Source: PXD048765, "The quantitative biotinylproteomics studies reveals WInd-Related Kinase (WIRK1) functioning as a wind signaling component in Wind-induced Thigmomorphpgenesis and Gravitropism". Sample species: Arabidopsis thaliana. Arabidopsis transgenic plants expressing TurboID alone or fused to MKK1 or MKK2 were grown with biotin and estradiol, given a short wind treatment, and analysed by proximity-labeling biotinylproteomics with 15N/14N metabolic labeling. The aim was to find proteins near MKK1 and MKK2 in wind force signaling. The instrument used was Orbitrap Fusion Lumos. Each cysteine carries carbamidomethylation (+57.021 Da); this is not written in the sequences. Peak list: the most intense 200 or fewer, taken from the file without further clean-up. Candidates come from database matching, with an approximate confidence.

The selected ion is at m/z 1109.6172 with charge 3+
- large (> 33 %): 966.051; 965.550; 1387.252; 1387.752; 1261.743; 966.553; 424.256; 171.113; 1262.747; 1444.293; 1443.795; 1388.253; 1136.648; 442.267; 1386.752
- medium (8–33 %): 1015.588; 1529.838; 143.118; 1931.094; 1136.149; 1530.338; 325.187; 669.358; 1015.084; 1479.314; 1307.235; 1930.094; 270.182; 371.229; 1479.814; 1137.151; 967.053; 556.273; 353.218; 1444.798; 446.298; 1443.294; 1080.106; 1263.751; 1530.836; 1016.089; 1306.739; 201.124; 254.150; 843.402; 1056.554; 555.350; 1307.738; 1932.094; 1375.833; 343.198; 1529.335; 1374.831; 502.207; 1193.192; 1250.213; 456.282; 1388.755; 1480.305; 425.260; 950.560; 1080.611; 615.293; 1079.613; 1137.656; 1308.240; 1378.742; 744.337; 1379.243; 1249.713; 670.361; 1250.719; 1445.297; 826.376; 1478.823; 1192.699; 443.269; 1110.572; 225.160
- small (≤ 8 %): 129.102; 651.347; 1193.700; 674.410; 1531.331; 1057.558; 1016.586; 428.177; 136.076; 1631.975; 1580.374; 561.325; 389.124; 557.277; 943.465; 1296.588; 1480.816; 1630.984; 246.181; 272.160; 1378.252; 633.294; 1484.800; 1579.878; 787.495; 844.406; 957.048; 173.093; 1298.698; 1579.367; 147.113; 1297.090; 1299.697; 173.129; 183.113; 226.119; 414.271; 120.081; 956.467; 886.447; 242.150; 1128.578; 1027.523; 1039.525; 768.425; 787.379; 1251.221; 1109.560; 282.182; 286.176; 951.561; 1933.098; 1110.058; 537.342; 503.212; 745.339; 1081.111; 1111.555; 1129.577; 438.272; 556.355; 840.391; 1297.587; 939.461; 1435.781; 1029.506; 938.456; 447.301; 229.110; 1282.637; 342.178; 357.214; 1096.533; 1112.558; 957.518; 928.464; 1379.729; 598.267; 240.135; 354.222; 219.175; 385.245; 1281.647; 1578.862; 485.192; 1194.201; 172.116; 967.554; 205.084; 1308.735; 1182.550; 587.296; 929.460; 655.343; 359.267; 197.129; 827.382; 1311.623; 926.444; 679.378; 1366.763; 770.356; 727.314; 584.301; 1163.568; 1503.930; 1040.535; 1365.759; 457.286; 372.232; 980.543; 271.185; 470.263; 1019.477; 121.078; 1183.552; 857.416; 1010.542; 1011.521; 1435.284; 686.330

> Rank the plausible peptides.
AVVTAICNNILEVPSDQKLPTLYLLDSIVK
Assignment confidence: secure, 99%
Other possibilities: none

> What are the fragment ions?
- y(1), 147.113
- y(2), 246.181
- y(3), 359.267
- y(4), 446.298
- y(5), 561.325
- y(6), 674.410
- y(7), 787.495
- y(8), 950.560
- y(11), 1261.743
- y(12), 1374.831
- y(14), 1630.984
- y(17), 1930.094
- y(17)(2+), 965.550
- y(18)(2+), 1015.084
- y(19)(2+), 1079.613
- y(20)(2+), 1136.149
- y(21)(2+), 1192.699
- y(22)(2+), 1249.713
- y(23)(2+), 1306.739
- y(24)(2+), 1386.752
- y(25)(2+), 1443.294
- y(26)(2+), 1478.823
- y(27)(2+), 1529.335
- y(28)(2+), 1578.862
- b(2), 171.113
- b(3), 270.182
- b(4), 371.229
- b(5), 442.267
- b(6), 555.350
- b(9), 943.465
- b(10), 1056.554
- b(27)(2+), 1484.800
- y(1)-18, 129.102
- y(5)-18(2+), 272.160
- y(7)-18(2+), 385.245
- b(4)-18, 353.218
- b(5)-18, 424.256
- b(6)-18, 537.342
- b(9)-17, 926.444
- b(10)-17, 1039.525
- b(12)-17, 1281.647
- a(2), 143.118
- a(5), 414.271
- internal TA, 173.093
- internal VT-28, 173.129
- internal VT-18, 183.113
- internal VP, 197.129
- internal VT, 201.124
- internal TAI, 286.176
- internal NNI, 342.178
- internal CNN, 389.124
- internal PSDQ, 428.177
- internal NILE, 470.263
- internal ICNN, 502.207
- internal PSDQK, 556.273
- internal PSDQKL, 669.358
- Imm-Y, 136.076
- b(2) M+1, 172.116
- b(3) M+1, 271.185
- b(4)-18 M+1, 354.222
- b(4) M+1, 372.232
- b(5)-18 M+1, 425.260
- b(5) M+1, 443.269
- y(4) M+1, 447.301
- internal ICNN M+1, 503.212
- b(6) M+1, 556.355
- internal PSDQK M+1, 557.277
- internal PSDQKL M+1, 670.361
- y(8) M+1, 951.561
- y(17)(2+) M+1, 966.051
- y(17)(2+) M+2, 966.553
- y(17)(2+) M+3, 967.053
- y(18)(2+) M+1, 1015.588
- y(18)(2+) M+2, 1016.089
- y(18)(2+) M+3, 1016.586
- b(10)-17 M+1, 1040.535
- b(10) M+1, 1057.558
- y(19)(2+) M+1, 1080.106
- y(19)(2+) M+2, 1080.611
- y(19)(2+) M+3, 1081.111
- y(20)(2+) M+1, 1136.648
- y(20)(2+) M+2, 1137.151
- y(20)(2+) M+3, 1137.656
- y(21)(2+) M+1, 1193.192
- y(21)(2+) M+2, 1193.700
- y(21)(2+) M+3, 1194.201
- y(22)(2+) M+1, 1250.213
- y(22)(2+) M+2, 1250.719
- y(22)(2+) M+3, 1251.221
- y(11) M+1, 1262.747
- y(11) M+2, 1263.751
- b(12)-17 M+1, 1282.637
- y(23)(2+) M+1, 1307.235
- y(23)(2+) M+2, 1307.738
- y(23)(2+) M+3, 1308.240
- y(12) M+1, 1375.833
- y(24)(2+) M+1, 1387.252
- y(24)(2+) M+2, 1387.752
- y(24)(2+) M+3, 1388.253
- y(25)(2+) M+1, 1443.795
- y(25)(2+) M+2, 1444.293
- y(25)(2+) M+3, 1444.798
- y(26)(2+) M+1, 1479.314
- y(26)(2+) M+2, 1479.814
- y(26)(2+) M+3, 1480.305
- y(27)(2+) M+1, 1529.838
- y(27)(2+) M+2, 1530.338
- y(27)(2+) M+3, 1530.836
- y(28)(2+) M+1, 1579.367
- y(28)(2+) M+2, 1579.878
- y(28)(2+) M+3, 1580.374
- y(14) M+1, 1631.975
- y(17) M+1, 1931.094
- y(17) M+2, 1932.094
- y(17) M+3, 1933.098